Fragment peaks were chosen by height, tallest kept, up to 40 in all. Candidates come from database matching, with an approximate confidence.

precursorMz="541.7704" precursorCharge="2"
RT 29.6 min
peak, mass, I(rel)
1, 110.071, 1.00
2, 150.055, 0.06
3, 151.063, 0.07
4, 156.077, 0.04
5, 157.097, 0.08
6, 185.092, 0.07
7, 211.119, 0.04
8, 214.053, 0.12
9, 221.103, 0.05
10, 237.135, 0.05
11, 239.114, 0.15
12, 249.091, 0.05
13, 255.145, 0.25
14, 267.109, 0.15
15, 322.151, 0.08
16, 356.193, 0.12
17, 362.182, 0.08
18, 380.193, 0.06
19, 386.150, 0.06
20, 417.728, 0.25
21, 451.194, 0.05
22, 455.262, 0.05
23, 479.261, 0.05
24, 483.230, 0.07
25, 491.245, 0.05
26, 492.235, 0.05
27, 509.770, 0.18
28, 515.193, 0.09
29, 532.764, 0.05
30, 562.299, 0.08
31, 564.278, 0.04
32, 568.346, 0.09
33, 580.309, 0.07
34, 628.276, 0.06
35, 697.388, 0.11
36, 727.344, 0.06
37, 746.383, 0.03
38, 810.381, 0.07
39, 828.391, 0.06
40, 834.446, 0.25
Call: TM[+15.9949]HELVTHV [99%]
Modified residues: oxidation on M2 | Theoretical neutral mass: 1081.5226 Da | Cleavages seen: 8 of 8 | Order not shown by the fragments: none
Explained peaks:
  110.071 H immonium
  255.145 y_2
  834.446 y_7
  417.728 y_7++
  509.770 precursor-CH4SO++
  239.114 internal TH
  267.109 internal HE
  356.193 y_3
  697.388 y_6
  515.193 b_4
  568.346 y_5
  322.151 b_3-CH4SO
  362.182 internal HEL-H2O
  810.381 b_7-H2O
  185.092 b_2-CH4SO
  483.230 b_8++
  727.344 b_6
  380.193 internal HEL
  628.276 b_5
  828.391 b_7
  386.150 b_3
  479.261 internal HELV
  221.103 internal TH-H2O
  451.194 b_4-CH4SO
  491.245 y_8++
  532.764 precursor-H2O++
  249.091 b_2
  455.262 y_4
  237.135 y_2-H2O
  564.278 b_5-CH4SO
  211.119 internal TH-CO

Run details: Derived from Homo sapiens. Experimental condition: run type: fraction series; strain: SK-N-MC expressing HLA-A*02:01; material: cells; health: Ewing sarcoma; treatment: interferon gamma; dose: 100 IU/mL; time: 24 h; extract: HLA class I peptides (bb7.2 immunoprecipitation); fraction: 6. Note that the peptides were measured with no protease digestion. Spectra from Orbitrap Fusion, fragmentation method HCD.